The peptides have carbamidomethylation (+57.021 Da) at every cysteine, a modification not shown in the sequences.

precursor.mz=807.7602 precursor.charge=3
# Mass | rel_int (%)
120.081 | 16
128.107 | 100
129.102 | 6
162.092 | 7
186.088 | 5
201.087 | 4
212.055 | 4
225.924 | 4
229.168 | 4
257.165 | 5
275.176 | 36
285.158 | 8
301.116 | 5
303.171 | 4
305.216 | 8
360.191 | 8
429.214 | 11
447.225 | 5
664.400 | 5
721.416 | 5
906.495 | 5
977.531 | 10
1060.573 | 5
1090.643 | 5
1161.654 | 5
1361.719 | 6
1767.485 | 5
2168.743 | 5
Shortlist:
1) [Acetyl]-LFGSVTNADIAEALAGQGFKLEK: 0.40
Ion assignments: [(664.400, "y5"), (721.416, "y6"), (906.495, "y8"), (977.531, "y9"), (1090.643, "y10"), (1161.654, "y11"), (1361.719, "y13"), (303.171, "b2"), (360.191, "b3"), (447.225, "b4"), (129.102, "y1-H2O"), (285.158, "b2-H2O"), (429.214, "b4-H2O"), (128.107, "a1"), (275.176, "a2"), (186.088, "NA internal"), (201.087, "AE internal"), (120.081, "F immonium")]

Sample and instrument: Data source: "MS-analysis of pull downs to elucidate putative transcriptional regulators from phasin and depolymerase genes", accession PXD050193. Sample species: Cupriavidus necator H16. Biotinylated promoter DNA on streptavidin magnetic beads pulled down proteins from French-press lysates. Eluates were separated by SDS-PAGE, then in-gel reduced, alkylated and trypsin-digested, and desalted on C18 StageTips. Analysis used a 50 cm C18 nanoLC column on a Q Exactive HF, DDA top10 HCD. Sample conditions: strain: Re2058/pCB113 (derived from H16); material: promoter pull-down eluate from crude protein extract; medium: mineral salts medium with canola oil and urea; treatment: promoter DNA pull-down. The proteins had been digested by trypsin. Run on Q Exactive HF. Where isotope peaks gave a fragment's charge, it was converted to its singly charged m/z.